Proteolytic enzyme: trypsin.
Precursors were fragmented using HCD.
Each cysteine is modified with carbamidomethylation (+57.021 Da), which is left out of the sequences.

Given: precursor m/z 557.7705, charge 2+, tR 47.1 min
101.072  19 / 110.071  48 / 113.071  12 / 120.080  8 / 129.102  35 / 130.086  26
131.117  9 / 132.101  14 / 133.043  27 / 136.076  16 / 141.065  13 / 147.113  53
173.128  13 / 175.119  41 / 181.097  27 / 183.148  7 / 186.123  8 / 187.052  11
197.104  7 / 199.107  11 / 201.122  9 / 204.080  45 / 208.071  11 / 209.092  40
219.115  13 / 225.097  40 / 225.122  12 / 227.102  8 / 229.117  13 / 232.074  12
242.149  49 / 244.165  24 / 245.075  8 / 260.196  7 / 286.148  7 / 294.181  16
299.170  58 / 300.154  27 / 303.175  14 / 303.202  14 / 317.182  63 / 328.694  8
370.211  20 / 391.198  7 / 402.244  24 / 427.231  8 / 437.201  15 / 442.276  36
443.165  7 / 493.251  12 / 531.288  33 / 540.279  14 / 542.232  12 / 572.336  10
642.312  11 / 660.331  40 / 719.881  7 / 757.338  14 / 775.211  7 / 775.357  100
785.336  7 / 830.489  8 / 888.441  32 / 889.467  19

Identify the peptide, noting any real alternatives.
EPIDEEVQR
Confidence: 99%

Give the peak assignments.
175.119 = y1, 303.175 = y2, 402.244 = y3, 531.288 = y4, 660.331 = y5, 775.357 = y6, 888.441 = y7, 493.251 = y8^2, 227.102 = b2, 286.148 = y2-NH3, 209.092 = b2-H2O, 437.201 = b4-H2O, 199.107 = a2, 101.072 = Imm-Q

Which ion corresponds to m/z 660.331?
m/z: 660.331 | Ion: y5 | Description: the last 5 residues (EEVQR), charge 1+